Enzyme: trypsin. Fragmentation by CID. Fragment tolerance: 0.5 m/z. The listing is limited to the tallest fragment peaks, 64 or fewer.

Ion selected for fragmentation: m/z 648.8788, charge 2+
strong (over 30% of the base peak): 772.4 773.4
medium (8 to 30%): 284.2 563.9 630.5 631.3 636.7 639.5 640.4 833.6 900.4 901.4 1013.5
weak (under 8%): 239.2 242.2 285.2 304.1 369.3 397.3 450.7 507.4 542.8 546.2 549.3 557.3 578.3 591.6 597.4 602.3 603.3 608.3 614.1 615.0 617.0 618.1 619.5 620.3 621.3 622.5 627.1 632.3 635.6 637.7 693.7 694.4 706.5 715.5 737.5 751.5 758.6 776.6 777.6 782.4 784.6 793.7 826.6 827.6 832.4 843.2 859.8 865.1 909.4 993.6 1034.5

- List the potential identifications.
  GIILKPELEER, confident

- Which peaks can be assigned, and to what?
  284.2 b(3); 304.1 y(2); 369.3 a(4); 397.3 b(4); 546.2 y(4); 563.9 y(9)²⁺; 751.5 b(7); 772.4 y(6); 773.4 y(6)+i; 900.4 y(7); 901.4 y(7)+i; 993.6 b(9); 1013.5 y(8)